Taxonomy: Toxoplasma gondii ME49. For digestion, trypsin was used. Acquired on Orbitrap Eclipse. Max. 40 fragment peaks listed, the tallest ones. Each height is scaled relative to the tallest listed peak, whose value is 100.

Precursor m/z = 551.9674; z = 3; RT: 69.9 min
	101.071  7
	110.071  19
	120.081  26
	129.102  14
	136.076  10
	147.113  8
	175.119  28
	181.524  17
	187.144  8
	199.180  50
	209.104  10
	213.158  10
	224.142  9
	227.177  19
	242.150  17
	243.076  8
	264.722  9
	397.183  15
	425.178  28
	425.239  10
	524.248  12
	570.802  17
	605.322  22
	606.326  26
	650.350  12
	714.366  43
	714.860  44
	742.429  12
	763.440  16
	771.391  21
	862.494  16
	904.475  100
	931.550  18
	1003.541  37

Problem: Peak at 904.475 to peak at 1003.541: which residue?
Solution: The match is valine (V): gap 99.066, residue mass 99.068.

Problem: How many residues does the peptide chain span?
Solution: The peptide has 15 residues.

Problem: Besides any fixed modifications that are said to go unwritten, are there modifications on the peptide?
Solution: No modifications to list.

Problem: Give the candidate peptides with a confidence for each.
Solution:
- LLTDAHVGIETLTDR	firm

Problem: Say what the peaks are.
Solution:
* 904.475 = y8
* 199.180 = a2
* 714.366 = y13^2
* 1003.541 = y9
* 175.119 = y1
* 425.178 = int TDAH
* 606.326 = y11^2
* 605.322 = y5
* 110.071 = immonium H
* 227.177 = b2
* 570.802 = y10^2
* 209.104 = int AH
* 425.239 = b4-18

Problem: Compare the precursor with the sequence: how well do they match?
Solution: That is an error of +4.2 ppm, since the calculated m/z is 551.9651.

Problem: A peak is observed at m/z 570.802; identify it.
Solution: Identity of m/z 570.802: y10^2 - the last 10 residues (HVGIETLTDR), charge 2+.

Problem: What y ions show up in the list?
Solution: y1, y5, y8, y9, y10, y11 and y13.

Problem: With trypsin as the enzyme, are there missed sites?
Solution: There are none.